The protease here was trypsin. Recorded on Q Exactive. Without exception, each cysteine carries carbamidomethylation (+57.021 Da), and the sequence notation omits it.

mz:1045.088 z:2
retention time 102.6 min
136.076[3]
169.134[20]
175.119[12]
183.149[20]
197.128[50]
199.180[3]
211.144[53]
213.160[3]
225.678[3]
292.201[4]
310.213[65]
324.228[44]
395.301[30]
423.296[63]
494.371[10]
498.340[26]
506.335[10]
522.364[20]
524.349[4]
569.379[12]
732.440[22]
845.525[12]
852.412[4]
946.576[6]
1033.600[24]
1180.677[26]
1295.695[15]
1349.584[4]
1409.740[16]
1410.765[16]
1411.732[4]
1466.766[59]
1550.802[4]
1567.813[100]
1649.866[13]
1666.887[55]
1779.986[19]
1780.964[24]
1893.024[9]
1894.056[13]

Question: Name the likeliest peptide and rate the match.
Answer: VPIIVTGNDFSTLYAPLIR - almost certain, 99%

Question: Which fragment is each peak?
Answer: 175.119 y1, 498.340 y4, 569.379 y5, 732.440 y6, 845.525 y7, 946.576 y8, 1033.600 y9, 1180.677 y10, 1295.695 y11, 1409.740 y12, 1466.766 y13, 1567.813 y14, 1666.887 y15, 1779.986 y16, 1893.024 y17, 197.128 b2, 310.213 b3, 423.296 b4, 522.364 b5, 1550.802 y14-NH3, 1649.866 y15-NH3, 292.201 b3-H2O, 169.134 a2, 395.301 a4, 494.371 a5, 183.149 int PI-CO, 211.144 int PI, 213.160 int IV, 324.228 int PII, 136.076 immonium Y

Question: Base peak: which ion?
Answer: The peak at m/z 1567.813 is y14: the last 14 residues (TGNDFSTLYAPLIR), charge 1+.

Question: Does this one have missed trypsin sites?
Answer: No site was missed.

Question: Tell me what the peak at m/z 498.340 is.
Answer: For m/z 498.340, the assignment is y4: the last 4 residues (PLIR), charge 1+.